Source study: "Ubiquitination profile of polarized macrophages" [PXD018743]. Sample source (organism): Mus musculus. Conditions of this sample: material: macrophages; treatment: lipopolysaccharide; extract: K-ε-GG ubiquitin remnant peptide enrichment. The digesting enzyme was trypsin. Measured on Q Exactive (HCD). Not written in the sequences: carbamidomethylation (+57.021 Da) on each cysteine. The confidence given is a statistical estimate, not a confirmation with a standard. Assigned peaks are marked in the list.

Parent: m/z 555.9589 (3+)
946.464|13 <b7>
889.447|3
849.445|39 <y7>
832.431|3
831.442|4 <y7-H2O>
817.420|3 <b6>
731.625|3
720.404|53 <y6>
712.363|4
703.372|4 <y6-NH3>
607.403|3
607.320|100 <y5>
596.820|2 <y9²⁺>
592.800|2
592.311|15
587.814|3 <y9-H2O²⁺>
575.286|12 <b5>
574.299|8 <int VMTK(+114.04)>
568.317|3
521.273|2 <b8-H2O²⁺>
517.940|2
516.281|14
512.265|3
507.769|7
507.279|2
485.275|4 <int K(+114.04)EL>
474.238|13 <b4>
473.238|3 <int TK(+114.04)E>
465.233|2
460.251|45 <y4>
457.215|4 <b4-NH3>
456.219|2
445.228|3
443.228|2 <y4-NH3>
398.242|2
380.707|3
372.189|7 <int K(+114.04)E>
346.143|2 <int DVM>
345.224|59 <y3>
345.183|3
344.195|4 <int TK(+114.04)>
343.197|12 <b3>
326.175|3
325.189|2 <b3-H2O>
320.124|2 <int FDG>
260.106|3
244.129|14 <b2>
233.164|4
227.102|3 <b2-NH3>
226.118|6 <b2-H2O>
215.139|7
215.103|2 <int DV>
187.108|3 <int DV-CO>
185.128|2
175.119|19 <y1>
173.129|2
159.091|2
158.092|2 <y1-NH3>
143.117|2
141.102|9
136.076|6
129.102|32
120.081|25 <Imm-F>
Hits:
1. KDVMTK(+114.04)ELFDGLR - very strong
Molecular formula: C72H120N20O23S; Theoretical neutral mass: 1664.8556 Da; From protein: E3 ubiquitin-protein ligase RNF213 (Rnf213, E9Q555); Location: 2304-2316; Species: Mus musculus; Measured neutral mass: 1664.855 Da